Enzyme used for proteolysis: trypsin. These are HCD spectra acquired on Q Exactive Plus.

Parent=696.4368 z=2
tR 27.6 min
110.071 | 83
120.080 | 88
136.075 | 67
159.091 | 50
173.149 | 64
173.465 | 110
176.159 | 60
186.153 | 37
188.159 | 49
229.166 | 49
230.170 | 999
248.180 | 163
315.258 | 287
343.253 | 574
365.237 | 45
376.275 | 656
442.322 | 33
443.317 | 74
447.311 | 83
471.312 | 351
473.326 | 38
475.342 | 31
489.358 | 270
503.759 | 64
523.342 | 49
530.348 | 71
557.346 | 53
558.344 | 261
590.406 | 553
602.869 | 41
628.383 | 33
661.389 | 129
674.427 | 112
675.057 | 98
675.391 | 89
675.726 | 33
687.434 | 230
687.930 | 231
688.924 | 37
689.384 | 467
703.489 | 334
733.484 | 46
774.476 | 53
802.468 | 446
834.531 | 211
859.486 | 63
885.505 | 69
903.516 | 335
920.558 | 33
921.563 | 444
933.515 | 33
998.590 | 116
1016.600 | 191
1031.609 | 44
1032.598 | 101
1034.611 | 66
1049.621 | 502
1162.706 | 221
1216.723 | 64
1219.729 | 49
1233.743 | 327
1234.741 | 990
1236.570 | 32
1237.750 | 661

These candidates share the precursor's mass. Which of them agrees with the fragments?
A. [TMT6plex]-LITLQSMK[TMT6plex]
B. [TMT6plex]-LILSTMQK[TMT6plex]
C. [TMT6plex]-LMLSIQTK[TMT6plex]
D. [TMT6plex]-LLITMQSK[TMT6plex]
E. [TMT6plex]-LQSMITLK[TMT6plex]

Candidate E, [TMT6plex]-LQSMITLK[TMT6plex].

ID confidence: almost certain, 99%
Assigned peaks: 230.170 = cleaved tag, 315.258 = a1, 343.253 = b1, 376.275 = y1, 443.317 = a2, 471.312 = b2, 489.358 = y2, 530.348 = a3, 558.344 = b3, 590.406 = y3, 661.389 = a4, 687.434 = parent-H2O^2, 687.930 = parent-NH3^2, 689.384 = b4, 703.489 = y4, 774.476 = a5, 802.468 = b5, 834.531 = y5, 885.505 = b6-H2O, 903.516 = b6, 921.563 = y6, 998.590 = b7-H2O, 1016.600 = b7, 1031.609 = y7-H2O, 1032.598 = y7-NH3, 1049.621 = y7